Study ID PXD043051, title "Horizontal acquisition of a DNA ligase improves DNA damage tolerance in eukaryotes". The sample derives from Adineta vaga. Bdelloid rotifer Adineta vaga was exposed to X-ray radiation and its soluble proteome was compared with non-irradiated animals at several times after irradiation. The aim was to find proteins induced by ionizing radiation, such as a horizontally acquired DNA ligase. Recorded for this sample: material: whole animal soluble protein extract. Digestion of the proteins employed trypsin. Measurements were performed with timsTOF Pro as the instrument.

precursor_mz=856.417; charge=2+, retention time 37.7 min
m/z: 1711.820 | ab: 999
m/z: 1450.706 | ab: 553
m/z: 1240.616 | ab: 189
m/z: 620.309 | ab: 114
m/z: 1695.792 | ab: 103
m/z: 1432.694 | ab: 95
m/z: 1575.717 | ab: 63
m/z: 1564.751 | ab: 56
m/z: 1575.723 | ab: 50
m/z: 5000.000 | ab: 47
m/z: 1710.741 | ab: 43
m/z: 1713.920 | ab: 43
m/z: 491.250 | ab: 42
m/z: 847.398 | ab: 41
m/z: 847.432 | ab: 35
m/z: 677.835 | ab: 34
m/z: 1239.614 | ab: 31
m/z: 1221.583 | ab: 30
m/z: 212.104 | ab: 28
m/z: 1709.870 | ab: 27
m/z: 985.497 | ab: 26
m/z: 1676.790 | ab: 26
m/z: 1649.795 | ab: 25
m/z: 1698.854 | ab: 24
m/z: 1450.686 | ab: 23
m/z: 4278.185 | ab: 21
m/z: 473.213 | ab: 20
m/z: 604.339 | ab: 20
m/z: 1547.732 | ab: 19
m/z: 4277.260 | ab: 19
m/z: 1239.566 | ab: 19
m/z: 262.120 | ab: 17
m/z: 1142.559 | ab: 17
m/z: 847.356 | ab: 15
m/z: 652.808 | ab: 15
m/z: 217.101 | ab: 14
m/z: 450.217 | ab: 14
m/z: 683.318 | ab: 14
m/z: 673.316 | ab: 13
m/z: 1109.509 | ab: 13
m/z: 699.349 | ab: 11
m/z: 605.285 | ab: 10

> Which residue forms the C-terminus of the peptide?
The residue is lysine (K).

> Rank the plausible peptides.
FNPNPGTHGWIASADK
Posterior probability: 99%

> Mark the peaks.
parent = 1711.82, y14 = 1450.71, y12++ = 620.31, y15 = 1564.75, y5 = 491.25, y8 = 847.43, y12 = 1239.61, b11 = 1221.58, b14 = 1450.69, b4 = 473.21, b2 = 262.12, y11 = 1142.56

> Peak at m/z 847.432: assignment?
The peak at m/z 847.432 belongs to y8, i.e. the last 8 residues (GWIASADK), charge 1+.

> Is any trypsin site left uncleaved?
Zero missed sites.